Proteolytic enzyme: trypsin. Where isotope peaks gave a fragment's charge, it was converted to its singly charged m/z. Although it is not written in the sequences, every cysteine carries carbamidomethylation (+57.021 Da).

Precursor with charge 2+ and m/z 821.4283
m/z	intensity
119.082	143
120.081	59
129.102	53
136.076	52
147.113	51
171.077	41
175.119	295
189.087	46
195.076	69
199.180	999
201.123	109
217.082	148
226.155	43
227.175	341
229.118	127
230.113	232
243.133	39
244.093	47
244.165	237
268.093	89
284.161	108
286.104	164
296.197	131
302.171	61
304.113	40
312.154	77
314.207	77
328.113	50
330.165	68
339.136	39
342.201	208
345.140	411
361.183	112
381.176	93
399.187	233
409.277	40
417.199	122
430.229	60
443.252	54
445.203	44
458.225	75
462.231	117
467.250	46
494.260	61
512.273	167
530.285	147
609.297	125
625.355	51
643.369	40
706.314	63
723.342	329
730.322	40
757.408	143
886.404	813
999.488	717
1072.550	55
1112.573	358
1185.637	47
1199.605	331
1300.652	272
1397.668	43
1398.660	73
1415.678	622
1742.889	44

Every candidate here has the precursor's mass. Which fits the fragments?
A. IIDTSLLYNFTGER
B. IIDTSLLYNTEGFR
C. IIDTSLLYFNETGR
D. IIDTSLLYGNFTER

Candidate A: IIDTSLLYNFTGER. Ion matches (b and y): 16 for A, 14 for B, 14 for C and 13 for D.

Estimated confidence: very strong, 99%
Interpreted peaks: 120.081 (immonium F), 136.076 (immonium Y), 171.077 (TS-H2O internal), 175.119 (y1), 189.087 (TS internal), 199.180 (a2), 201.123 (SL internal), 217.082 (DT internal), 227.175 (b2), 229.118 (ID internal), 284.161 (TSL-H2O internal), 286.104 (DTS-H2O internal), 302.171 (TSL internal), 304.113 (DTS internal), 312.154 (IDT-H2O internal), 314.207 (a3), 330.165 (IDT internal), 342.201 (b3), 361.183 (y3), 417.199 (IDTS internal), 443.252 (b4), 445.203 (y4-NH3), 462.231 (y4), 512.273 (b5-H2O), 530.285 (b5), 609.297 (y5), 625.355 (b6-H2O), 643.369 (b6), 706.314 (y6-NH3), 723.342 (y6), 886.404 (y7), 999.488 (y8), 1112.573 (y9), 1199.605 (y10), 1300.652 (y11), 1397.668 (y12-H2O), 1398.660 (y12-NH3), 1415.678 (y12)